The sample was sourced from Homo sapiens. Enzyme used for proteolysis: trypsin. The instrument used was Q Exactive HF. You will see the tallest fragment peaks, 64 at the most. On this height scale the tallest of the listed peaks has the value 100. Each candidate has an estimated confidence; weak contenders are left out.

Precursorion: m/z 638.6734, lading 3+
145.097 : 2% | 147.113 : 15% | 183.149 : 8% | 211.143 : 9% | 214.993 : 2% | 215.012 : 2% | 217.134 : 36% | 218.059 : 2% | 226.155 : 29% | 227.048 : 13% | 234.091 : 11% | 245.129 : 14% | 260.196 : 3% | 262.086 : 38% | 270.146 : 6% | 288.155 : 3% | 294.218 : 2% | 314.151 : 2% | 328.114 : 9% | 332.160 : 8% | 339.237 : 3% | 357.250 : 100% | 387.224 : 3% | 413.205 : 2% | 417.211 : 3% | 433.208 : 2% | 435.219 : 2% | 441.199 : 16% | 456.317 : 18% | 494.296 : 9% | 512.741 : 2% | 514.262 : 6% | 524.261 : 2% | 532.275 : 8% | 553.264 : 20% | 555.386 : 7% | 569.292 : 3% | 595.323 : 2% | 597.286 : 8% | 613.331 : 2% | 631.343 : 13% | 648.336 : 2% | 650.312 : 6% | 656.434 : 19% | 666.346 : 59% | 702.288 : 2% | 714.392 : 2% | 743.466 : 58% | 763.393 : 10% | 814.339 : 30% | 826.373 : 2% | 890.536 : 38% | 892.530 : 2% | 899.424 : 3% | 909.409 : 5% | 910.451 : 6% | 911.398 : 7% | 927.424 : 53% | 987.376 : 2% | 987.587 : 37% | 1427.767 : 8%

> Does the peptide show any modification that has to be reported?
Yes, the following: carbamidomethylation on C2.

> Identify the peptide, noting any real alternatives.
{"TC(+57.02)PKPDDLPFSTVVPLK": "near certain"}

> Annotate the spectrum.
- y3, 357.250
- internal-PKPDDL, 666.346
- y7, 743.466
- b8, 927.424
- b2, 262.086
- y8, 890.536
- y9, 987.587
- internal-PF-28, 217.134
- b7, 814.339
- internal-PK, 226.155
- internal-PKPDD, 553.264
- y6, 656.434
- y4, 456.317
- internal-PDDL, 441.199
- y1, 147.113
- internal-PF, 245.129
- internal-PFSTVV, 631.343
- a2, 234.091
- y9(2+), 494.296
- internal-PDD, 328.114
- internal-LP, 211.143
- internal-LP-28, 183.149
- internal-PFS, 332.160
- y13, 1427.767
- internal-PFSTV, 532.275
- y5, 555.386
- internal-STV-18, 270.146
- b8-18, 909.409
- a8, 899.424
- y2, 260.196
- internal-STV, 288.155
- y3-18, 339.237
- internal-STVV, 387.224
- internal-PFS-18, 314.151
- y13(2+), 714.392
- internal-PFST, 433.208
- b9(2+), 512.741

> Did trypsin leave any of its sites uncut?
None were missed.

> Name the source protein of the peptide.
Beta-2-glycoprotein 1 (APOH, P02749), residues 22 to 38.

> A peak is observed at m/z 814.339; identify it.
That's b7 at m/z 814.339, in other words the first 7 residues (TCPKPDD), charge 1+.